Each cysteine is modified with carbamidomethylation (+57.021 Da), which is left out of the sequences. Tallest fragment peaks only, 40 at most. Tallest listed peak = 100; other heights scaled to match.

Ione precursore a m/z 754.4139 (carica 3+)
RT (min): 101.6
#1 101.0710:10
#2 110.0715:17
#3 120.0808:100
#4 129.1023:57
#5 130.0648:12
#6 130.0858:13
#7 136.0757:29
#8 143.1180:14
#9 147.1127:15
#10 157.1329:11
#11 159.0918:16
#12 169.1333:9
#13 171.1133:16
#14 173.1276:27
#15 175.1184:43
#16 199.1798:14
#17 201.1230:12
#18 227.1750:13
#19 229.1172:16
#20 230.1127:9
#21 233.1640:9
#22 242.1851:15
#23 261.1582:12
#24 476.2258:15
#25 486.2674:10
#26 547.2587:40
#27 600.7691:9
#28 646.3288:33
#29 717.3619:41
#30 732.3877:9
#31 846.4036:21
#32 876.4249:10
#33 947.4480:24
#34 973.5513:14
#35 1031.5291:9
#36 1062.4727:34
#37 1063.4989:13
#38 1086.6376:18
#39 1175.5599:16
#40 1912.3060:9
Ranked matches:
1. IKLPSVTSFILDTEAVAWDR | 99%
Modified residues: none
Calculated monoisotopic mass: 2260.2103 Da
Backbone bonds with an ion: 11 of 19
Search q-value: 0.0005
Protein's organism: Homo sapiens
Neutral mass: 2260.220 Da
Assignments: 175.1184: y1, 476.2258: y3, 547.2587: y4, 646.3288: y5, 717.3619: y6, 846.4036: y7, 947.4480: y8, 1062.4727: y9, 1175.5599: y10, 242.1851: b2, 973.5513: b9, 1086.6376: b10, 169.1333: b3-H2O²⁺, 143.1180: internal AV-CO, 171.1133: internal AV, 173.1276: internal VT-CO, 199.1798: internal IL-CO, 201.1230: internal VT, 227.1750: internal IL, 229.1172: internal LD, 233.1640: internal FI-CO, 261.1582: internal FI, 120.0808: F immonium, 159.0918: W immonium

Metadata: In terms of species, the sample is from Homo sapiens. Experimental condition: strain: VCaP; material: prostate cancer cell line. The protease here was trypsin. Instrument used: Q Exactive Plus. Fragmentation used: HCD.